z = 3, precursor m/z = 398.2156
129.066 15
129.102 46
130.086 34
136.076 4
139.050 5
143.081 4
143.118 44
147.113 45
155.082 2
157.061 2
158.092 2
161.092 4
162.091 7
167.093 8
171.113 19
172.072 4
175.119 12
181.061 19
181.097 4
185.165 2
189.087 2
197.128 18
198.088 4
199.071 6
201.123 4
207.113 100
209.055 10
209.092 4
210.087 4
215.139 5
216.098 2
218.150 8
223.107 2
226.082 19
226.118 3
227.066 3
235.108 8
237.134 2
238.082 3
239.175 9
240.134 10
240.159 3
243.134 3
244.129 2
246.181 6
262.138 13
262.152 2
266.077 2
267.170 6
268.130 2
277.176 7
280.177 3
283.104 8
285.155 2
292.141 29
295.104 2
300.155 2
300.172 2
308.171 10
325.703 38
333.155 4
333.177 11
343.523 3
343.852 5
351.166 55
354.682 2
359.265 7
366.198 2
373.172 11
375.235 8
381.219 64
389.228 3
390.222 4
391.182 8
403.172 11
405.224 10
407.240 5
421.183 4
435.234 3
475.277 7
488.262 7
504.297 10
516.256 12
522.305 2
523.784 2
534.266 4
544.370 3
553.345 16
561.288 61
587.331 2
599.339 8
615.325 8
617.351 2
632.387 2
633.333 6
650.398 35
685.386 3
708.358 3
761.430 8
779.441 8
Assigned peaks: 147.11 (y1 +K); 246.18 (y2 +V); 359.27 (y3 +L); 553.35 (y4 +H[+57.0215]); 277.18 (y4++); 650.40 (y5 +P); 325.70 (y5++); 779.44 (y6 +E); 390.22 (y6++); 475.28 (y8++ +GL); 129.10 (y1-H2O); 130.09 (y1-NH3); 761.43 (y6-H2O); 381.22 (y6-H2O++); 523.78 (y9-NH3++); 226.08 (b2-H2O); 227.07 (b2-NH3); 283.10 (b3-H2O); 216.10 (a2); 285.16 (internal NGL); 300.16 (internal GLE); 403.17 (internal EPH[+57.0215]-H2O); 405.22 (internal PH[+57.0215]L); 407.24 (internal H[+57.0215]LV); 421.18 (internal EPH[+57.0215]); 534.27 (internal LEPH[+57.0215])
Interpretation: ENGLEPH[+57.0215]LVK
Est. probability: 0.90
Close rivals: -
Molecular formula: C52H85N15O17
Monoisotopic mass: 1191.6248 Da
Precursor error: +0.2 ppm
Explained intensity: 37%
Cleavages seen: 7 of 9
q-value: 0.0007
Protein's organism: Homo sapiens

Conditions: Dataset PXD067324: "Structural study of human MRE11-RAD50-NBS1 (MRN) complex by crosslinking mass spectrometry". The sample comes from Homo sapiens. The peptides come from proteins digested with trypsin. Mass spectrometer: Orbitrap Exploris 480. Fragments with a clear isotope pattern were recalculated as singly charged ions.